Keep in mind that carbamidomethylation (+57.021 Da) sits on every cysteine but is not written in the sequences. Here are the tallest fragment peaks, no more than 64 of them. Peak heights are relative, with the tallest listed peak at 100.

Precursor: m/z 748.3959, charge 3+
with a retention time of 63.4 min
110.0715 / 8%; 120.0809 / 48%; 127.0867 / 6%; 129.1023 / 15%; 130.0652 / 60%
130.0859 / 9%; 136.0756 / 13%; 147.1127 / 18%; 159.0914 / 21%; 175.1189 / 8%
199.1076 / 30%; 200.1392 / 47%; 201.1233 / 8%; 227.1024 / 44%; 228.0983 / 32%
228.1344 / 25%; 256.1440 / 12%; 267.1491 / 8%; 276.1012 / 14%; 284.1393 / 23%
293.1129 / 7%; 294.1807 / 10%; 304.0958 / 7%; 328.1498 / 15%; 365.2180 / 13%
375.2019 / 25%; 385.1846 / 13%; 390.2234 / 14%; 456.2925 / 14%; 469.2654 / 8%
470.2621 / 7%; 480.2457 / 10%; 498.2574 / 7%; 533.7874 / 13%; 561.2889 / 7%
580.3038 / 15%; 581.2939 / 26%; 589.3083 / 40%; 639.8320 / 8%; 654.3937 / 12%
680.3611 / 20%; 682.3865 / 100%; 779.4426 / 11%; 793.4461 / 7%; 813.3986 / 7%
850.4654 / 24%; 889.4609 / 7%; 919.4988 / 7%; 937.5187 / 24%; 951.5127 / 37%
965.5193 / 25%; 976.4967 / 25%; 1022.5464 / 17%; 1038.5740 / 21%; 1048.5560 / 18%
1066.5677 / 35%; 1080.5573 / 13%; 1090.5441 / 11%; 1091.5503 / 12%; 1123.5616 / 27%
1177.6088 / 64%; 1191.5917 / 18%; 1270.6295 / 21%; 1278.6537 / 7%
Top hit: VRLSPEPWTPETGLVTDAFK
Assignment confidence: 99%
PTMs: none
Mass error: +1.1 ppm
Intensity explained: 66%
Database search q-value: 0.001
Precursor neutral mass: 2242.166 Da
Residues whose order the peaks leave open: V1-S4, P5-E6
What each peak is:
110.0715 / 8% [?]; 120.0809 / 48% [b2-NH3^2]; 127.0867 / 6% [?]; 129.1023 / 15% [y1-H2O]; 130.0652 / 60% [?]
130.0859 / 9% [y1-NH3]; 136.0756 / 13% [?]; 147.1127 / 18% [y1]; 159.0914 / 21% [Imm-W]; 175.1189 / 8% [?]
199.1076 / 30% [internal TP]; 200.1392 / 47% [?]; 201.1233 / 8% [internal LS]; 227.1024 / 44% [internal PE]; 228.0983 / 32% [?]
228.1344 / 25% [?]; 256.1440 / 12% [internal PW-CO]; 267.1491 / 8% [?]; 276.1012 / 14% [?]; 284.1393 / 23% [internal PW]
293.1129 / 7% [?]; 294.1807 / 10% [y2]; 304.0958 / 7% [?]; 328.1498 / 15% [internal TPE]; 365.2180 / 13% [y3]
375.2019 / 25% [?]; 385.1846 / 13% [internal PWT]; 390.2234 / 14% [b7^2]; 456.2925 / 14% [b4]; 469.2654 / 8% [?]
470.2621 / 7% [?]; 480.2457 / 10% [y4]; 498.2574 / 7% [internal PETGL]; 533.7874 / 13% [b9^2]; 561.2889 / 7% [?]
580.3038 / 15% [y11-H2O^2]; 581.2939 / 26% [y5]; 589.3083 / 40% [y11^2]; 639.8320 / 8% [y12^2]; 654.3937 / 12% [a6]
680.3611 / 20% [y6]; 682.3865 / 100% [b6]; 779.4426 / 11% [b7]; 793.4461 / 7% [y7]; 813.3986 / 7% [?]
850.4654 / 24% [y8]; 889.4609 / 7% [?]; 919.4988 / 7% [?]; 937.5187 / 24% [a8]; 951.5127 / 37% [y9]
965.5193 / 25% [b8]; 976.4967 / 25% [?]; 1022.5464 / 17% [?]; 1038.5740 / 21% [a9]; 1048.5560 / 18% [b9-H2O]
1066.5677 / 35% [b9]; 1080.5573 / 13% [y10]; 1090.5441 / 11% [?]; 1091.5503 / 12% [?]; 1123.5616 / 27% [?]
1177.6088 / 64% [y11]; 1191.5917 / 18% [?]; 1270.6295 / 21% [?]; 1278.6537 / 7% [y12]

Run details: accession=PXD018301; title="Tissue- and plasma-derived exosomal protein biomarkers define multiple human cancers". The study covers Homo sapiens and Mus musculus. The sample: strain: 4T1 (breast cancer cell line); material: exosomes from cell culture supernatant; extract: sequential ultracentrifugation, tryptic digest. The protease here was trypsin. Fragment ions were generated by HCD.